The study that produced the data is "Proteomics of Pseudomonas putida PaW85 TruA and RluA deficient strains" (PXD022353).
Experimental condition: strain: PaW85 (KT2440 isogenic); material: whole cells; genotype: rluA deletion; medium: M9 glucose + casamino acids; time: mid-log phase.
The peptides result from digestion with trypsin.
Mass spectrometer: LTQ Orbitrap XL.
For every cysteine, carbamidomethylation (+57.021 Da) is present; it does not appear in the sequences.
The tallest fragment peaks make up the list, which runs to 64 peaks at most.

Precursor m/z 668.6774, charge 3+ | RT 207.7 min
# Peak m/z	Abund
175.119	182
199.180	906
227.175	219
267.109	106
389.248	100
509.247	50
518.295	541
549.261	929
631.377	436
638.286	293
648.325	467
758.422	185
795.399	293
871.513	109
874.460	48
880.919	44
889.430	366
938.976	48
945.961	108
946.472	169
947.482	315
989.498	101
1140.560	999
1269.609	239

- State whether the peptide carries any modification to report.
  No, there is none to report.

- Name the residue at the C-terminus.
  R, arginine.

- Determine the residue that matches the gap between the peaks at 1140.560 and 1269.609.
  Delta = 129.049; match: glutamate (E) (residue mass 129.043).

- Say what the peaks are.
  [(175.12, "y1"), (549.26, "y4"), (648.33, "y5"), (795.40, "y6"), (1140.56, "y9"), (1269.61, "y10"), (889.43, "y15²⁺"), (945.96, "y16²⁺"), (227.18, "b2"), (880.92, "y15-NH3²⁺"), (199.18, "a2"), (267.11, "int(HE)")]

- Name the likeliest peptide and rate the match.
  ILNSGLHEPTFFVGMWR
Probability: 0.99

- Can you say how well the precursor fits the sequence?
  The calculated m/z equals 668.6769; accordingly, the error equals +0.8 ppm.

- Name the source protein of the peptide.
  Sensory box protein (PP_2258, Q88KN2), residues 49 to 65.